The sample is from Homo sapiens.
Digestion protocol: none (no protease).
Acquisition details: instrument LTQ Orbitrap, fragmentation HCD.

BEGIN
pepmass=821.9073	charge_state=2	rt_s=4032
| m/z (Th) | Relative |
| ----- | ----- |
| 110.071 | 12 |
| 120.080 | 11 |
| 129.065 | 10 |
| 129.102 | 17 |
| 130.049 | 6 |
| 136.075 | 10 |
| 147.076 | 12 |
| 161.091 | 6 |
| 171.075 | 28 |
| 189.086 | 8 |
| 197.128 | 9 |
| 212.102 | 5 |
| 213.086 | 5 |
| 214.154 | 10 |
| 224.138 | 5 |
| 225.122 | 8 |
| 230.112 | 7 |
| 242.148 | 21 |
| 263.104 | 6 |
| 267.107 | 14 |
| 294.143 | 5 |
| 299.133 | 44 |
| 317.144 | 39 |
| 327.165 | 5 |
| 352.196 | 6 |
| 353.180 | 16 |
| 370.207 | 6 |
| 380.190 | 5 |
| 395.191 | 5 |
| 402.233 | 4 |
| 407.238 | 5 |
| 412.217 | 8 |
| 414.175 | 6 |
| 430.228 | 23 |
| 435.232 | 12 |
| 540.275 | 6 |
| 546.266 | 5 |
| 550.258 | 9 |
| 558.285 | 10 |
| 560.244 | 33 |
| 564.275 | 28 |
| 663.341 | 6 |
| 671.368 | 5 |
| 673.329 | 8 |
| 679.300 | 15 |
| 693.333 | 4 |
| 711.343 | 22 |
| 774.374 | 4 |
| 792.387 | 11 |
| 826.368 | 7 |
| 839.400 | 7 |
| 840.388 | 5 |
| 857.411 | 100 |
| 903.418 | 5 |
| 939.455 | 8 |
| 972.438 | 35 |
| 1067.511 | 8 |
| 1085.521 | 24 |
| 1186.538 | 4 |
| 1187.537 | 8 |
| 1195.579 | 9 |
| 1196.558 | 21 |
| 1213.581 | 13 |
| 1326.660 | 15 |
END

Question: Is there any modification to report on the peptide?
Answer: No, none.

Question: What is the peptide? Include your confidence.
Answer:
1. STQLQIDPSLHEFQ (almost certain)

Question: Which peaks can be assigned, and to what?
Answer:
110.071 imm H
120.080 imm F
129.065 y1-H2O
130.049 y1-NH3
147.076 y1
161.091 a2
171.075 b2-H2O
189.086 b2
212.102 int. TQ-H2O
213.086 int. DP
214.154 int. QL-CO
230.112 int. TQ
242.148 int. QL
267.107 int. HE
294.143 y2
299.133 b3-H2O
317.144 b3
370.207 int. QLQ
380.190 int. LHE
402.233 a4
412.217 b4-H2O
414.175 int. HEF
430.228 b4
435.232 int. PSLH
540.275 b5-H2O
558.285 b5
560.244 y4
564.275 int. PSLHE
671.368 b6
673.329 y5
711.343 int. PSLHEF
839.400 y7-H2O
840.388 y7-NH3
857.411 y7
972.438 y8
1067.511 y9-H2O
1085.521 y9
1195.579 y10-H2O
1196.558 y10-NH3
1213.581 y10
1326.660 y11

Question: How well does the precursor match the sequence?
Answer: We calculate m/z 821.9072, so the error is +0.1 ppm.

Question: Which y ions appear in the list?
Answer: y1, y2, y4, y5, y7, y8, y9, y10 and y11.

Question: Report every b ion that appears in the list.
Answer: b2, b3, b4, b5 and b6.